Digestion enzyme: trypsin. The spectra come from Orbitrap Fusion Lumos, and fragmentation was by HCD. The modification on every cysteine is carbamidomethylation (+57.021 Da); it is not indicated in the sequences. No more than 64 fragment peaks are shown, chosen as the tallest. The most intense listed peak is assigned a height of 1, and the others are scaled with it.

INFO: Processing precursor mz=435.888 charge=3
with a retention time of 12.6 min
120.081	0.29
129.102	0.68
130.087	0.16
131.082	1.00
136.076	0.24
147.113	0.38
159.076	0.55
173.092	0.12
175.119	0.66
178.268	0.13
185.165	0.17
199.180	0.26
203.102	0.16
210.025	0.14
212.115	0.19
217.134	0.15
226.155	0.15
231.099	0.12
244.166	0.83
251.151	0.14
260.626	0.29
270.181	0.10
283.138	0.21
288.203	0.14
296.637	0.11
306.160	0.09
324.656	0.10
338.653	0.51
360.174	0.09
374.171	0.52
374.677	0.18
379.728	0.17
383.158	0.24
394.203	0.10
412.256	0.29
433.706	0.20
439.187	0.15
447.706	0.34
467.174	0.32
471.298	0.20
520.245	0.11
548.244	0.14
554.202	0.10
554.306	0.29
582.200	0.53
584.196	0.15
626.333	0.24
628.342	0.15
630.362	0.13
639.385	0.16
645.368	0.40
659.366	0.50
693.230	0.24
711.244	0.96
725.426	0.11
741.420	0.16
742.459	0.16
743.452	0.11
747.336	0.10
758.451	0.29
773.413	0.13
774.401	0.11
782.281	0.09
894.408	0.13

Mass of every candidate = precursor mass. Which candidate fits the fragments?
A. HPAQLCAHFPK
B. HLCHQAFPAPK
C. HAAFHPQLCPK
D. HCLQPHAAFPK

Chosen: B (HLCHQAFPAPK). Ion types: b and y; matched: 3 for A, 11 for B, 2 for C and 2 for D.

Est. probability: 99%
What each peak is: 120.08 (F immonium), 129.10 (y(1)-H2O), 130.09 (y(1)-NH3), 147.11 (y(1)), 226.16 (y(2)-H2O), 244.17 (y(2)), 251.15 (b(2)), 338.65 (b(5)++), 374.17 (b(6)++), 412.26 (y(4)), 447.71 (b(7)++), 520.25 (a(4)), 548.24 (b(4)), 630.36 (y(6)), 747.34 (b(6)), 894.41 (b(7))